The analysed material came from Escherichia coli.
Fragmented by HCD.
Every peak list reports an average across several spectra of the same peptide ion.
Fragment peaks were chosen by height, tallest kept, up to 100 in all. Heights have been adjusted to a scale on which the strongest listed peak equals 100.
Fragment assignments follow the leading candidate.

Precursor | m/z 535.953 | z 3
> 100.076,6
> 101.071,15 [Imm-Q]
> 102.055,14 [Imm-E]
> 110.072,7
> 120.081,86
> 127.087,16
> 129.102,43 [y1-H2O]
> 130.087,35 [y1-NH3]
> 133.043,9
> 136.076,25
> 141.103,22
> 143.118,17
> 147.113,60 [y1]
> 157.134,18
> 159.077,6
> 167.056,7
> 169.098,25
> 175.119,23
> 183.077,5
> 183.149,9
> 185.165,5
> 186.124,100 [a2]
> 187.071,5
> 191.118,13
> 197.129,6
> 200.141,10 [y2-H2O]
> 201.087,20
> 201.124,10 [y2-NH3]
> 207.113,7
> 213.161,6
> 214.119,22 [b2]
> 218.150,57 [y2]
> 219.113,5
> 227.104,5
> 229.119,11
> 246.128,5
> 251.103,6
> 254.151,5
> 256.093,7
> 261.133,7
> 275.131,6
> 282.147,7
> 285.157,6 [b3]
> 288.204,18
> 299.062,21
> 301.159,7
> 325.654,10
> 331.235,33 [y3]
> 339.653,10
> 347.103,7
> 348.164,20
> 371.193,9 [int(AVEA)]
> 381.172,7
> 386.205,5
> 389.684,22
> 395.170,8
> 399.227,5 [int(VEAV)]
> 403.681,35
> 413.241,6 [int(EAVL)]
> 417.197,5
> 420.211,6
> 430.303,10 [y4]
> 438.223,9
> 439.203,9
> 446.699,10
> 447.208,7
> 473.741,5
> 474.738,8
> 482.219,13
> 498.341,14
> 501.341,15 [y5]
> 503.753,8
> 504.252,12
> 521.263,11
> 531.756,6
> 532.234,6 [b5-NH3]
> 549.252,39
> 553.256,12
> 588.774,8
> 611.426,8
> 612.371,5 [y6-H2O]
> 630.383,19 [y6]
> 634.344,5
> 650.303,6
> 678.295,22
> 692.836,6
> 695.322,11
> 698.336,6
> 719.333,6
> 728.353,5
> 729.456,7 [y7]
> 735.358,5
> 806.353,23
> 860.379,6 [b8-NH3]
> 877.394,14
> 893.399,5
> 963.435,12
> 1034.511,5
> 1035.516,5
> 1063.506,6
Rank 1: NVALEEQAVEAVLAK with a sodium ion in place of a proton (+21.982 Da) (unlocalised) - 0.99
Protein: Trigger factor (tig, P0A850); Position in protein: 400-414